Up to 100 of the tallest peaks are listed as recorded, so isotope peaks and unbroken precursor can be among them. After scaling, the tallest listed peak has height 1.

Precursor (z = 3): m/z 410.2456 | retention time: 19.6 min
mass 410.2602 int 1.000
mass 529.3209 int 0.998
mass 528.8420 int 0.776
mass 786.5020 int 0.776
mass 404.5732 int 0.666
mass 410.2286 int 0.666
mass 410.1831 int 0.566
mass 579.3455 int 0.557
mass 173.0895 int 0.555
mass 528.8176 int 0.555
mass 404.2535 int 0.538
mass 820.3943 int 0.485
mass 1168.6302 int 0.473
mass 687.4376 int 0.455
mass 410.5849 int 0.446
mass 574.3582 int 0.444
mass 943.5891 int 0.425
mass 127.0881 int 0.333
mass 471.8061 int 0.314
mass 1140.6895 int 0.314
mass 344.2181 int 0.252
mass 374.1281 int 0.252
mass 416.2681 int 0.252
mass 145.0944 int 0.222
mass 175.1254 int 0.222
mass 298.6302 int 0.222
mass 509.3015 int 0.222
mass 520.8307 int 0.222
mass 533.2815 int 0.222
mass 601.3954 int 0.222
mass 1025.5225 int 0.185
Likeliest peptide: ATNGVVLAVEKK (near certain)
Monoisotopic mass: 1227.7187 Da | Error: -3.0 ppm | Bond coverage: 7 of 11 | Precursor neutral mass: 1227.715 Da
Matched peaks: 404.2535: y3, 574.3582: y5, 687.4376: y6, 344.2181: y6++, 786.5020: y7, 471.8061: y9++, 528.8176: y10++, 579.3455: y11++, 173.0895: b2, 145.0944: a2, 404.5732: prec-NH3+++

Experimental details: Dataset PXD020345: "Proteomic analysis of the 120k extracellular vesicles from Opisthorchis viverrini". Biological source: Opisthorchis viverrini. The sample: material: 120k extracellular vesicles from adult worm excretory/secretory products; medium: RPMI 1640 with 1% glucose; extract: surface peptides (trypsin shaving). Digestion enzyme: trypsin. The instrument was TripleTOF 6600.